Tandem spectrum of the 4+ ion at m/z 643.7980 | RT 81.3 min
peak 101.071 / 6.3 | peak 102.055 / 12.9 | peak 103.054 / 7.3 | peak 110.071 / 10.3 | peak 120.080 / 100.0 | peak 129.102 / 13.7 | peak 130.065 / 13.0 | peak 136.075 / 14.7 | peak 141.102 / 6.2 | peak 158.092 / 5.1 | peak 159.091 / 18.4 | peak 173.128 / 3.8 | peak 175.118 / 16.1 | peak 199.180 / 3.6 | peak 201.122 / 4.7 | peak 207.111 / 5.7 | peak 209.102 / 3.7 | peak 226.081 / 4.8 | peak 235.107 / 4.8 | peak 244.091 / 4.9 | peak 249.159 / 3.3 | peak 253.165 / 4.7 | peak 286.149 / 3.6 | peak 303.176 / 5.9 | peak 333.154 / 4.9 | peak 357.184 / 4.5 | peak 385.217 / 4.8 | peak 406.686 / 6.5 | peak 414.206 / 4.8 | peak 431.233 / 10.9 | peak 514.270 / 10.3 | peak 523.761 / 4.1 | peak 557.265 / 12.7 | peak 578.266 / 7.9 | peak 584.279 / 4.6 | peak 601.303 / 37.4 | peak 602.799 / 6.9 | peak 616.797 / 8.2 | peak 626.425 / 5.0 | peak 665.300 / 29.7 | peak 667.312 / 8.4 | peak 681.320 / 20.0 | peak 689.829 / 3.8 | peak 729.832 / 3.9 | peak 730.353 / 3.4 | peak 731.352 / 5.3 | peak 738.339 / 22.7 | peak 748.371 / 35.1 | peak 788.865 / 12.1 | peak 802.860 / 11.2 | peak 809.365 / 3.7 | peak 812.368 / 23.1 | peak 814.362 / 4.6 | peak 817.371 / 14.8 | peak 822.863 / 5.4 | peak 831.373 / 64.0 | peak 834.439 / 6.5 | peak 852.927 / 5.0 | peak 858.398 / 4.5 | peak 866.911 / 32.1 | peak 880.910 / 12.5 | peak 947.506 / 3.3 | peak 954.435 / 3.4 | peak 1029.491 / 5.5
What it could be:
- LRDGDRFWWENEGVFSM(ox)QQR (confidence 99%)
Mods: oxidation on M17 | Molecular formula: C113H162N34O34S | Monoisotopic mass: 2571.1713 Da | Explained intensity: 72% | Backbone bonds with an ion: 15 of 19 | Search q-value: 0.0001 | Protein match: Myeloperoxidase (MPO, P05164) | Location: 672-691 | Protein's organism: Homo sapiens | Measured neutral mass: 2571.163 Da | Order not fixed by the main ion series: L1-D3, G4-D5, F7-W8
What each peak is: 175.118 is y1, 303.176 is y2, 431.233 is y3, 578.266 is y4, 665.300 is y5, 333.154 is y5^2, 812.368 is y6, 406.686 is y6^2, 385.217 is b3, 557.265 is b5, 357.184 is b6^2, 523.761 is b8^2, 616.797 is b9^2, 681.320 is b10^2, 738.339 is b11^2, 802.860 is b12^2, 831.373 is b13^2, 880.910 is b14^2, 954.435 is b15^2, 158.092 is y1-17, 286.149 is y2-17, 414.206 is y3-17, 514.270 is y4-64, 601.303 is y5-64, 748.371 is y6-64, 253.165 is b2-17, 1029.491 is b8-17, 729.832 is b11-17^2, 822.863 is b13-17^2, 207.111 is int FS-28, 226.081 is int EN-18, 235.107 is int FS, 244.091 is int EN, 101.071 is immonium Q, 102.055 is immonium E, 120.080 is immonium F, 159.091 is immonium W

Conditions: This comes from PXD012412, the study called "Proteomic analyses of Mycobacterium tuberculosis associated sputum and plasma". The study's record names Mycobacterium tuberculosis and Homo sapiens. The sample: extract: FASP tryptic digest. The proteins underwent trypsin digestion. Precursors were fragmented using HCD; instrument: Q Exactive.